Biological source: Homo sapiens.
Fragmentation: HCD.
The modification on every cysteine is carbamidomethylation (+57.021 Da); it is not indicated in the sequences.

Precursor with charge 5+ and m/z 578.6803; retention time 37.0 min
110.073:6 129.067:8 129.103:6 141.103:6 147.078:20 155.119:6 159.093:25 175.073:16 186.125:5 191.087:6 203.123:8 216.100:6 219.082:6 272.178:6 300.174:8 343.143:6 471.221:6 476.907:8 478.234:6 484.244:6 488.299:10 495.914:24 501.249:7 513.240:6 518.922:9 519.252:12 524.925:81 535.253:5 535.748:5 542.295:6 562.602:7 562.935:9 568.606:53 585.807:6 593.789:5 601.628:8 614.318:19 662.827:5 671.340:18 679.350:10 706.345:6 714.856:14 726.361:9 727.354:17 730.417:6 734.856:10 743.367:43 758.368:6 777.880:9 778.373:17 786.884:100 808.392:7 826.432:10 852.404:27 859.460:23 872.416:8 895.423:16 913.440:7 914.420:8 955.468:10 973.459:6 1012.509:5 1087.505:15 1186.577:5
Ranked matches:
* SSWFHLNTNVMSGSNGSKENSHNKAR | 0.99
Modified residues: none
Formula: C120H185N41O41S
Monoisotopic mass: 2888.3372 Da
Share of listed intensity explained: 73%
Bond coverage: 15 of 25
Measured neutral mass: 2888.365 Da
Residues whose order the peaks leave open: W3-L6, K18-E19, N20-H22, N23-R26
Marked peaks: H immonium at 110.073; a2 at 147.078; W immonium at 159.093; b2 at 175.073; MS-CO internal at 191.087; NT internal at 216.100; MS internal at 219.082; b3-H2O at 343.143; WFH internal at 471.221; y13^3 at 476.907; y4 at 488.299; y14^3 at 495.914; y15^3 at 524.925; b9-H2O^2 at 535.253; b9-NH3^2 at 535.748; y9^2 at 542.295; y16^3 at 568.606; y10^2 at 585.807; b10^2 at 593.789; y17^3 at 601.628; y11^2 at 614.318; y12-NH3^2 at 662.827; y12^2 at 671.340; y13-NH3^2 at 706.345; y13^2 at 714.856; y14-NH3^2 at 734.856; y14^2 at 743.367; b6 at 758.368; y15-H2O^2 at 777.880; y15-NH3^2 at 778.373; y15^2 at 786.884; y7 at 826.432; y16^2 at 852.404; b7 at 872.416; b8 at 973.459; b9 at 1087.505; b10 at 1186.577